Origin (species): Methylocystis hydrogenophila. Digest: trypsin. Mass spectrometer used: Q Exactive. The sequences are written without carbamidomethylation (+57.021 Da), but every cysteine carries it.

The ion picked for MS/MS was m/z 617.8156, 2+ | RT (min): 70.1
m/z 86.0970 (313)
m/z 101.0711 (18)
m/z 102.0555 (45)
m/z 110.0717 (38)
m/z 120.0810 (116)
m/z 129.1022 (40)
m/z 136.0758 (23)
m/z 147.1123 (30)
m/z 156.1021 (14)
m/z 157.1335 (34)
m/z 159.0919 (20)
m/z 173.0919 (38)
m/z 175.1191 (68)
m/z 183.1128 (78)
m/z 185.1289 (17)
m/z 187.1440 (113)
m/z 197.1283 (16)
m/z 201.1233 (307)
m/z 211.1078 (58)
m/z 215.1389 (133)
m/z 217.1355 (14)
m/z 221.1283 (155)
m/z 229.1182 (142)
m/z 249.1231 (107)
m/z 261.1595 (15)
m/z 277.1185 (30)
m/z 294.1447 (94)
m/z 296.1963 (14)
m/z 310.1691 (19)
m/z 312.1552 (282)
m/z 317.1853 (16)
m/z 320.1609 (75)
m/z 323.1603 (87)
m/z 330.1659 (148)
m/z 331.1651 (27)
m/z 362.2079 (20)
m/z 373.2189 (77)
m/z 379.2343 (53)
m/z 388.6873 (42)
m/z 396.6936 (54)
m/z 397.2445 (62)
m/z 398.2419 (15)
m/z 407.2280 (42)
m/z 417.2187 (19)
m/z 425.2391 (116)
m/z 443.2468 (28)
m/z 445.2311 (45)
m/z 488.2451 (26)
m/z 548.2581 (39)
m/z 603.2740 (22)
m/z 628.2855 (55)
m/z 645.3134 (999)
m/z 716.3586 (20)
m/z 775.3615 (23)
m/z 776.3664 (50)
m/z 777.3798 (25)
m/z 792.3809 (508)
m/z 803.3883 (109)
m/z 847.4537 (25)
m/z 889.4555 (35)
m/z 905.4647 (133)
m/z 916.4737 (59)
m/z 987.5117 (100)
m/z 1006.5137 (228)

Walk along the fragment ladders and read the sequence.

The precursor, m/z 617.8156 with charge state 2+, has neutral mass 1233.617 Da.

The y-ion series, read from the C-terminus, with a start of 19.018 (water plus a proton):
y1 175.1191: +156.1013 = R
y3 417.2187: +242.0996 = a gap that fits N + Q (order open)
y4 548.2581: +131.0394 = M
y5 645.3134: +97.0553 = P
y6 792.3809: +147.0675 = F
y7 905.4647: +113.0838 = L/I
y8 1006.5137: +101.0490 = T
Last y ion to MH+: 228.11 = a gap that fits D + L/I, or E + V, or M + P (order open)

b series, read from the N-terminus, starting from a proton (1.007):
b2 229.1182: +228.1109 = a gap that fits D + L/I, or E + V, or M + P (order open)
b3 330.1659: +101.0477 = T
b4 443.2468: +113.0809 = L/I

Result: [228.1109]TLFPM[242.0996]R, incomplete where a mass is shown. Mass does not tell L from I, so L stands for either.

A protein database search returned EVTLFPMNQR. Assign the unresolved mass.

EV accounts for the 228.1109 gap (calc. 228.111).
NQ accounts for the 242.0996 gap (calc. 242.102).
Peptide mass: 1233.618 Da (calculated).

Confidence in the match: firm, 99%
Ion assignments: 175.12: y1, 417.22: y3, 548.26: y4, 645.31: y5, 323.16: y5^2, 792.38: y6, 396.69: y6^2, 905.46: y7, 1006.51: y8, 229.12: b2, 330.17: b3, 443.25: b4, 628.29: y5-NH3, 775.36: y6-NH3, 211.11: b2-H2O, 312.16: b3-H2O, 425.24: b4-H2O, 102.06: a1, 201.12: a2, 187.14: internal TL-CO, 197.13: internal TL-H2O, 215.14: internal TL, 261.16: internal LF, 362.21: internal TLF, 86.10: immonium L/I, 101.07: immonium Q, 120.08: immonium F